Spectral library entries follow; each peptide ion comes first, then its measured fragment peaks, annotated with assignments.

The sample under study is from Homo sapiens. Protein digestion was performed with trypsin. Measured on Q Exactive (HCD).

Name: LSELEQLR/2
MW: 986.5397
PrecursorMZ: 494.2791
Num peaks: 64
101.07 97 imm(Q)
102.06 435 imm(E)
110.07 266
120.08 471
125.11 69
129.07 110
129.10 570
130.09 226
131.07 76
136.08 280
147.11 255
155.12 88
158.09 146 y1-17
159.08 63
159.09 88
171.08 62
173.13 470 a2
175.12 661 y1
183.11 261 b2-18
185.16 104
187.09 90
187.14 170
189.09 115 SE-28 internal
197.13 192
197.16 65
199.07 101 SE-18 internal
199.18 160
201.12 378 b2
215.14 340 EL-28 internal
217.08 151 SE internal
225.12 104 EL-18 internal
227.18 84
230.13 65
243.13 137 EL internal
244.09 123
259.09 80
260.20 66
271.18 80 y2-17
288.20 171 y2
310.18 62
312.16 240 b3-18
330.16 93 b3
359.17 65
371.19 69 LEQ internal
372.18 83 ELE internal
373.73 78
399.24 93 y3-17
416.26 262 y3
476.29 64
545.30 502 y4
555.34 62
658.39 631 y5
746.47 93
761.37 160
769.42 132 y6-18
771.43 78
772.32 78
787.43 607 y6
856.46 124 y7-18
857.44 88 y7-17
874.46 999 y7
876.45 61
884.44 77
901.36 121
Conf.: 99%

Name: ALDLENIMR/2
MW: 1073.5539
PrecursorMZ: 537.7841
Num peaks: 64
102.06 93 imm(E)
104.05 40 imm(M)
110.07 86
115.09 36
120.08 239
129.10 225
130.09 39
131.07 68
136.08 300
147.11 90
149.04 37
157.13 999 a2
158.09 33 y1-17
159.09 198
167.05 288
168.05 37
169.05 29
175.12 317 y1
185.13 369 b2
189.09 40
191.12 32
193.10 239
197.13 32
199.18 94
200.14 37
201.12 216 LD-28 internal
215.14 81
217.08 80
221.09 151
223.06 40
225.04 36
229.12 188 LD internal
239.09 31
262.15 95
273.15 84
281.05 34
289.13 74 y2-17
292.13 36
299.06 532
300.16 289 b3
301.06 215
306.16 95 y2
313.14 90
344.98 65
345.98 79
358.16 40 DLE internal
359.03 41
360.03 94
361.03 37
416.04 143
417.03 94
419.24 70 y3
472.20 69 DLEN internal
515.33 41
520.28 31
533.28 254 y4
562.25 35
644.31 72 y5-18
645.30 31 y5-17
662.33 350 y5
743.43 63
775.41 382 y6
873.40 31
890.44 888 y7
Conf.: 99%

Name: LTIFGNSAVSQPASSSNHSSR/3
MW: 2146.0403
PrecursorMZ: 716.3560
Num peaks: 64
101.07 117 imm(Q)
102.06 50
110.07 59 imm(H)
120.08 258 imm(F)
129.10 179
130.09 44
131.07 64
136.08 86
141.10 59 PA-28 internal
142.12 78
143.12 39 AV-28 internal
147.11 87
149.08 51
159.08 52 SA internal
169.10 90 PA internal
171.11 46 AV internal
175.12 88 y1
185.07 128
187.14 343 a2
197.13 203 b2-18
202.08 61 NS internal
215.14 272 b2
216.10 78 SQ internal
233.16 85 IF-28 internal
240.13 78
241.09 54 GNS-18 internal
247.11 66
259.10 39 GNS internal
261.16 49 IF internal
262.15 46 y2
273.12 65 NSA internal
285.12 37
310.21 215 b3-18
312.13 83 HSS internal
313.11 57
319.14 61 FGN internal
330.14 73 GNSA internal
349.18 53 y3
401.22 39
412.18 43
431.20 40 y8^2+
486.24 59 y4
499.22 42
506.24 40 y10-18^2+
515.24 269 y10^2+
570.26 73 y11-18^2+
570.76 75 y11-17^2+
596.26 40
600.28 40 y5
622.78 47 y12^2+
687.31 50 y6
707.83 41 y14^2+
774.34 123 y7
813.36 69
861.38 198 y8
932.41 111 y9
1011.45 48 y10-18
1012.44 80 y10-17
1029.47 999 y10
1140.50 50 y11-17
1157.52 68 y11
1227.54 55 y12-17
1244.56 317 y12
1343.62 88 y13
Conf.: 99%

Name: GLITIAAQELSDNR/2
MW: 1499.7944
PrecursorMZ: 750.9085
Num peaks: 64
101.07 174 imm(Q)
102.06 143 imm(E)
110.07 203
120.08 325
129.10 484
130.07 104
130.09 130
131.07 114
136.08 336
141.10 202
143.12 268 a2
145.10 211
147.11 205
159.09 114
169.10 274
169.13 161
171.11 300 b2
173.09 159
175.12 386 y1
183.08 99
187.14 273
197.13 232
199.11 134
201.12 113
215.14 346
217.14 137
221.13 102
226.12 134
239.17 105
247.11 119
252.13 137
254.15 119
270.15 248
284.20 183 b3
289.16 539 y2
330.13 124
367.23 485 b4-18
385.24 250 b4
409.22 116
491.22 188 y4
546.28 114
604.30 151 y5
645.34 147
672.37 150
716.38 162
733.35 166
759.39 111
797.39 116
817.43 237
861.40 184 y7
872.48 169
888.47 410
932.44 437 y8
944.51 147
987.54 348
988.53 102
1003.48 999 y9
1057.59 101
1100.63 215
1116.56 347 y10
1180.62 98
1217.61 392 y11
1218.60 150
1411.79 137
Conf.: 99%